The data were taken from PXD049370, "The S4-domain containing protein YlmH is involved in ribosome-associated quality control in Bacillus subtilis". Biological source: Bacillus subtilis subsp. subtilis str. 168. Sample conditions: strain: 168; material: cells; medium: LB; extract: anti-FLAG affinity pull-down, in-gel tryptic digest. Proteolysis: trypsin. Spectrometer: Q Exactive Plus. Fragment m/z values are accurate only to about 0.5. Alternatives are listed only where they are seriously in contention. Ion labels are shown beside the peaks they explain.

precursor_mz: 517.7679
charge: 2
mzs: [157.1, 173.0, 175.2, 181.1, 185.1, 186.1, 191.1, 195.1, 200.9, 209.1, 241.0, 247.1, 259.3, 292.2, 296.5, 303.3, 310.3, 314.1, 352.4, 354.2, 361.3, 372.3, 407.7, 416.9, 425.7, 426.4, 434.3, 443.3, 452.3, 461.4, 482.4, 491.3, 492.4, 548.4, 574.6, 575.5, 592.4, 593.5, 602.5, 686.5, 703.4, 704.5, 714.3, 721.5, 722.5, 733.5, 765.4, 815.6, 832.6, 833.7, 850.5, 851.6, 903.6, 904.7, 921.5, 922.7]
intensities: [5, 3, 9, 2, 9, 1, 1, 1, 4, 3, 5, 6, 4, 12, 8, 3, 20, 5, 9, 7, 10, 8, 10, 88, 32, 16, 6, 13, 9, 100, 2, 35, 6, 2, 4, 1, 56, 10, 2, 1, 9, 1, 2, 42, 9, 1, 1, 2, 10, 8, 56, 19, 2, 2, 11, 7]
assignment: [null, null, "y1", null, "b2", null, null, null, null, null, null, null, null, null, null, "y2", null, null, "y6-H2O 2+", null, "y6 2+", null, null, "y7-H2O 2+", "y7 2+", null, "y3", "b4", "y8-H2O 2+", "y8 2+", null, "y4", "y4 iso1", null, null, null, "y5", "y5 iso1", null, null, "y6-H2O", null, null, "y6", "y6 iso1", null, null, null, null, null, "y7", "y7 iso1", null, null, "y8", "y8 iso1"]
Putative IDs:
  IAEETGMKR (99%)
Monoisotopic mass: 1033.5226 Da
Bond coverage: 8 of 8
Protein: Ribonuclease J2 (rnjB, O31760)
Position in protein: 402-410
Neutral mass: 1033.521 Da